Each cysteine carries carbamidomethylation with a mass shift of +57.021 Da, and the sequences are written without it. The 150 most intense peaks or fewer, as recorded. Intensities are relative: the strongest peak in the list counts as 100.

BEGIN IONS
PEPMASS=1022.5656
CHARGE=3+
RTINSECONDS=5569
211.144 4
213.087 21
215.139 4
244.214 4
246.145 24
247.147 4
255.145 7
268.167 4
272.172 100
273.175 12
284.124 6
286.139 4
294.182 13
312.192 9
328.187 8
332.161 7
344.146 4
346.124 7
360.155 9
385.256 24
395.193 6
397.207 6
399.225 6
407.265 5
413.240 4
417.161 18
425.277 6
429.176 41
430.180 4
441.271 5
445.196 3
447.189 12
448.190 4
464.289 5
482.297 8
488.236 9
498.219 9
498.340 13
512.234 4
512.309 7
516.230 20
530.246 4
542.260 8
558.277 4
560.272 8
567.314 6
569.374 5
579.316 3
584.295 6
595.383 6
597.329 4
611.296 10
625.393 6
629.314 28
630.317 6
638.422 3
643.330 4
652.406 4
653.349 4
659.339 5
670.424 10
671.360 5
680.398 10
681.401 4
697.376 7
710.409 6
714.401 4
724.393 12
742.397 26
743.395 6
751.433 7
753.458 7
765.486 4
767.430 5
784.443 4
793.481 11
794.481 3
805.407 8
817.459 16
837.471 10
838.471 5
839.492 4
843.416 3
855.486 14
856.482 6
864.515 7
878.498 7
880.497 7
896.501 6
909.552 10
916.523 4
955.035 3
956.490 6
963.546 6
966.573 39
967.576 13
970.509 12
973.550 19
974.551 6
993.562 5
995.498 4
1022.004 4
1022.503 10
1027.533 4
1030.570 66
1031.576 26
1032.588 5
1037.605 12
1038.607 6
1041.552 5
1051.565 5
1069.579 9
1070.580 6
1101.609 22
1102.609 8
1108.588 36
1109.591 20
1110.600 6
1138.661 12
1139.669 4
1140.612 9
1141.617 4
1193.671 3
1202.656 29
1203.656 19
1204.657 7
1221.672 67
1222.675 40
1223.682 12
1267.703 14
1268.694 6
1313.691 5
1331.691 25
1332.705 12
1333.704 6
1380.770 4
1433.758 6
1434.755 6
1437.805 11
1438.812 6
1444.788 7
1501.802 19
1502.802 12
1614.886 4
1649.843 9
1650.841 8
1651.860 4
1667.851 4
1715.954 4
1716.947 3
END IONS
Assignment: ATEDVLLLDVAPLTLGIETAGGVM(ox)TALIPR
Estimated probability: 0.99
Mods: oxidation on M24 | Formula: C136H233N33O44S | Matched intensity: 60% | Cleavages seen: 23 of 29 | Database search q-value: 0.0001 | Residues whose order the peaks leave open: A1-D4, P12-T14, P29-R30
Marked peaks: y2 (272.172), y3 (385.256), y4 (498.340), y5 (569.374), y6 (670.424), y7 (817.459), y8 (916.523), y9 (973.550), y10 (1030.570), y11 (1101.609), y12 (1202.656), y13 (1331.691), y14 (1444.788), y15 (1501.802), y16 (1614.886), y19 2+ (963.546), b4 (417.161), b5 (516.230), b6 (629.314), b7 (742.397), b8 (855.486), b9 (970.509), b10 (1069.579), b11 (1140.612), y2-NH3 (255.145), y7-CH4SO (753.458), y9-CH4SO (909.552), y10-CH4SO (966.573), y11-CH4SO (1037.605), y12-CH4SO (1138.661), y13-CH4SO (1267.703), y13-H2O (1313.691), y15-CH4SO (1437.805), b3-H2O (284.124), b5-H2O (498.219), b7-H2O (724.393), b8-H2O (837.471), b10-H2O (1051.565), a5 (488.236), a7 (714.401), int(PL) (211.144), int(LT) (215.139), int(VAP) (268.167), int(DVA) (286.139), int(PLT-H2O) (294.182), int(PLT) (312.192), int(DVL) (328.187), int(EDV) (344.146), int(TED) (346.124), int(LDVA) (399.225), int(LGIE) (413.240), int(PLTL) (425.277), int(DVLL) (441.271), int(TEDV) (445.196), int(PLTLG) (482.297), int(PLTLGI) (595.383), y2 13C (273.175), b6 13C (630.317), b7 13C (743.395), b8-H2O 13C (838.471), b8 13C (856.482), y10-CH4SO 13C (967.576), y9 13C (974.551), y10 13C (1031.576), y10 13C2 (1032.588), y11-CH4SO 13C (1038.607), b10 13C (1070.580), y11 13C (1102.609), y12-CH4SO 13C (1139.669), b11 13C (1141.617), y12 13C (1203.656), y12 13C2 (1204.657), y13 13C (1332.705), y13 13C2 (1333.704), y15-CH4SO 13C (1438.812), y15 13C (1502.802)

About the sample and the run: The sample comes from Entamoeba histolytica HM-1:IMSS. Recorded for this sample: strain: HM-1:IMSS; material: trophozoites; genotype: empty vector (pEhEx-HA mock); treatment: DSP crosslinking; medium: BIS medium; extract: anti-HA co-immunoprecipitation eluate. Digestion protease: trypsin. Instrument of acquisition: Orbitrap Fusion Lumos.